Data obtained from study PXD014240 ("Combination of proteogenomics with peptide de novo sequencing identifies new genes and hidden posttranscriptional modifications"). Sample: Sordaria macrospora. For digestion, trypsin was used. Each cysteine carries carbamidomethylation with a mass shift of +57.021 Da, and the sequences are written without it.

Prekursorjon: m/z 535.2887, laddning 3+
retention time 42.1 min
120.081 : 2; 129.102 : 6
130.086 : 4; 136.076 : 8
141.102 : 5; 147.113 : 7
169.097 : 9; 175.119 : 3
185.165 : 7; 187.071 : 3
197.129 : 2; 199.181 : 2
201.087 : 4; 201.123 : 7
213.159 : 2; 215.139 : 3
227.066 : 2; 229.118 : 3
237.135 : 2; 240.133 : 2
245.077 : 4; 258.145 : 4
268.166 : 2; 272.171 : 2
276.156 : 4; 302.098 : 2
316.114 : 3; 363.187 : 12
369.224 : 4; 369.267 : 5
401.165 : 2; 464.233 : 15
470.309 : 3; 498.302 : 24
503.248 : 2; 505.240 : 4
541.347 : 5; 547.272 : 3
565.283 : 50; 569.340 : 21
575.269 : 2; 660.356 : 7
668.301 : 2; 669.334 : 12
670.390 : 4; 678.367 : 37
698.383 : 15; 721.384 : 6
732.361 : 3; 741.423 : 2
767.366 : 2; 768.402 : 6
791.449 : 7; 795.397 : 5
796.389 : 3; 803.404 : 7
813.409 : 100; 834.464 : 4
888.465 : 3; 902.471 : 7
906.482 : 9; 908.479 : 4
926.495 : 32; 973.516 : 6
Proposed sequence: RLVEAEDLLTTSEK [0.99]
Elemental formula: C68H118N18O26; Calculated monoisotopic mass: 1602.8465 Da; Precursor error: -1.4 ppm; Intensity explained: 78%; Bond coverage: 10 of 13; Species: Sordaria macrospora; Precursor neutral mass: 1602.844 Da
Assigned peaks: 147.113 [y1+], 276.156 [y2+], 363.187 [y3+], 464.233 [y4+], 565.283 [y5+], 678.367 [y6+], 791.449 [y7+], 906.482 [y8+], 498.302 [b4+], 569.340 [b5+], 698.383 [b6+], 813.409 [b7+], 926.495 [b8+], 129.102 [y1-H2O+], 130.086 [y1-NH3+], 258.145 [y2-H2O+], 547.272 [y5-H2O+], 660.356 [y6-H2O+], 888.465 [y8-H2O+], 795.397 [b7-H2O+], 796.389 [b7-NH3+], 908.479 [b8-H2O+], 470.309 [a4+], 541.347 [a5+], 670.390 [a6+], 185.165 [internal LV-CO], 197.129 [internal LT-H2O], 201.087 [internal EA], 201.123 [internal VE-CO], 213.159 [internal LV], 215.139 [internal LT], 227.066 [internal ED-H2O], 229.118 [internal VE], 245.077 [internal ED], 316.114 [internal AED]